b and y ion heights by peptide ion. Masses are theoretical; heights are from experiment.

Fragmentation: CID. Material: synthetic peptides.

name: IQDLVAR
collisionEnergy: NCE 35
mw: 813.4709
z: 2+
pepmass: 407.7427
1) pico m/z 175.119, int. 20 = y1
2) pico m/z 242.150, int. 300 = b2
3) pico m/z 246.156, int. 50 = y2
4) pico m/z 345.224, int. 70 = y3
5) pico m/z 351.201, int. 70 = y6^2
6) pico m/z 357.177, int. 80 = b3
7) pico m/z 458.309, int. 90 = y4
8) pico m/z 470.261, int. 30 = b4
9) pico m/z 569.329, int. 10 = b5
10) pico m/z 573.336, int. 999 = y5
11) pico m/z 701.394, int. 90 = y6
END

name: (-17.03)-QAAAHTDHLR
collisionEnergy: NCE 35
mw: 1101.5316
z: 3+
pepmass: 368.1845
1) pico m/z 175.119, int. 80 = y1
2) pico m/z 183.076, int. 110 = b2
3) pico m/z 213.135, int. 310 = y3^2
4) pico m/z 254.114, int. 270 = b3
5) pico m/z 270.648, int. 70 = y4^2
6) pico m/z 288.203, int. 270 = y2
7) pico m/z 321.172, int. 370 = y5^2
8) pico m/z 325.151, int. 90 = b4
9) pico m/z 389.701, int. 999 = y6^2
10) pico m/z 408.175, int. 160 = b8^2
11) pico m/z 425.262, int. 849 = y3
12) pico m/z 460.738, int. 769 = y8^2
13) pico m/z 462.210, int. 110 = b5
14) pico m/z 464.717, int. 20 = b9^2
15) pico m/z 496.257, int. 90 = y9^2
16) pico m/z 540.289, int. 70 = y4
17) pico m/z 563.257, int. 20 = b6
18) pico m/z 641.337, int. 150 = y5
19) pico m/z 678.284, int. 80 = b7
END

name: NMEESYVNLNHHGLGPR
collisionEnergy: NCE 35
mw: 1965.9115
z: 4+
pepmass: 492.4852
1) pico m/z 246.091, int. 70 = b2
2) pico m/z 372.200, int. 10 = y10^3
3) pico m/z 375.133, int. 20 = b3
4) pico m/z 405.223, int. 20 = y11^3
5) pico m/z 444.233, int. 30 = y8^2
6) pico m/z 459.578, int. 50 = y12^3
7) pico m/z 500.775, int. 10 = y9^2
8) pico m/z 531.602, int. 250 = y14^3
9) pico m/z 557.797, int. 120 = y10^2
10) pico m/z 574.617, int. 999 = y15^3
11) pico m/z 607.331, int. 60 = y11^2
12) pico m/z 618.297, int. 160 = y16^3
13) pico m/z 732.379, int. 40 = y13^2
14) pico m/z 754.271, int. 10 = b6
END

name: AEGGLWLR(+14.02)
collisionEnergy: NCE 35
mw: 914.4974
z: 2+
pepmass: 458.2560
1) pico m/z 189.135, int. 60 = y1
2) pico m/z 201.087, int. 350 = b2
3) pico m/z 258.108, int. 40 = b3
4) pico m/z 302.219, int. 120 = y2
5) pico m/z 315.130, int. 30 = b4
6) pico m/z 358.216, int. 30 = y6^2
7) pico m/z 422.737, int. 50 = y7^2
8) pico m/z 428.214, int. 210 = b5
9) pico m/z 488.298, int. 460 = y3
10) pico m/z 601.382, int. 80 = y4
11) pico m/z 614.293, int. 50 = b6
12) pico m/z 658.404, int. 80 = y5
13) pico m/z 715.425, int. 999 = y6
14) pico m/z 727.377, int. 50 = b7
END

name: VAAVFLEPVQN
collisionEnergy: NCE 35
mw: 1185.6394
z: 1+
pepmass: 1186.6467
1) pico m/z 457.241, int. 999 = y4
2) pico m/z 488.287, int. 20 = b5
3) pico m/z 586.283, int. 250 = y5
4) pico m/z 601.371, int. 80 = b6
5) pico m/z 699.367, int. 130 = y6
6) pico m/z 730.413, int. 819 = b7
7) pico m/z 827.466, int. 90 = b8
8) pico m/z 846.436, int. 250 = y7
9) pico m/z 926.535, int. 420 = b9
10) pico m/z 945.504, int. 100 = y8
11) pico m/z 1016.541, int. 80 = y9
12) pico m/z 1054.593, int. 959 = b10
END

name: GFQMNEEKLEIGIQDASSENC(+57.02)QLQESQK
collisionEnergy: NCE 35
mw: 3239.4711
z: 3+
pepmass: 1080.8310
1) pico m/z 333.156, int. 34 = b3
2) pico m/z 362.203, int. 287 = y3
3) pico m/z 366.698, int. 46 = y6^2
4) pico m/z 464.196, int. 34 = b4
5) pico m/z 482.713, int. 23 = b8^2
6) pico m/z 491.246, int. 413 = y4
7) pico m/z 539.255, int. 11 = b9^2
8) pico m/z 567.764, int. 23 = y9^2
9) pico m/z 578.239, int. 34 = b5
10) pico m/z 603.777, int. 57 = b10^2
11) pico m/z 619.305, int. 459 = y5
12) pico m/z 632.285, int. 80 = y10^2
13) pico m/z 660.319, int. 69 = b11^2
14) pico m/z 675.801, int. 46 = y11^2
15) pico m/z 688.829, int. 241 = b12^2
16) pico m/z 707.282, int. 80 = b6
17) pico m/z 719.317, int. 103 = y12^2
18) pico m/z 732.389, int. 459 = y6
19) pico m/z 745.371, int. 207 = b13^2
20) pico m/z 754.836, int. 57 = y13^2
21) pico m/z 809.401, int. 80 = b14^2
22) pico m/z 812.349, int. 92 = y14^2
23) pico m/z 836.324, int. 92 = b7
24) pico m/z 860.447, int. 379 = y7
25) pico m/z 876.379, int. 632 = y15^2
26) pico m/z 902.433, int. 494 = b16^2
27) pico m/z 932.921, int. 115 = y16^2
28) pico m/z 945.949, int. 149 = b17^2
29) pico m/z 961.431, int. 964 = y17^2
30) pico m/z 964.419, int. 195 = b8
31) pico m/z 989.465, int. 218 = b18^2
32) pico m/z 1017.973, int. 402 = y18^2
33) pico m/z 1020.478, int. 505 = y8
34) pico m/z 1053.986, int. 103 = b19^2
35) pico m/z 1111.008, int. 195 = b20^2
36) pico m/z 1134.521, int. 792 = y9
37) pico m/z 1139.037, int. 103 = y20^2
38) pico m/z 1203.084, int. 172 = y21^2
39) pico m/z 1206.546, int. 528 = b10
40) pico m/z 1255.052, int. 321 = b22^2
41) pico m/z 1263.563, int. 321 = y10
42) pico m/z 1267.606, int. 161 = y22^2
43) pico m/z 1311.594, int. 562 = b23^2
44) pico m/z 1319.630, int. 999 = b11
45) pico m/z 1332.127, int. 103 = y23^2
46) pico m/z 1350.595, int. 505 = y11
47) pico m/z 1375.623, int. 620 = b24^2
48) pico m/z 1376.651, int. 781 = b12
49) pico m/z 1389.148, int. 34 = y24^2
50) pico m/z 1437.627, int. 494 = y12
51) pico m/z 1454.669, int. 149 = y25^2
52) pico m/z 1483.661, int. 310 = b26^2
53) pico m/z 1489.736, int. 390 = b13
54) pico m/z 1508.665, int. 138 = y13
55) pico m/z 1518.698, int. 11 = y26^2
56) pico m/z 1547.690, int. 390 = b27^2
57) pico m/z 1617.794, int. 92 = b14
58) pico m/z 1623.692, int. 161 = y14
59) pico m/z 1732.821, int. 46 = b15
60) pico m/z 1751.750, int. 103 = y15
61) pico m/z 1803.858, int. 69 = b16
62) pico m/z 1890.890, int. 34 = b17
END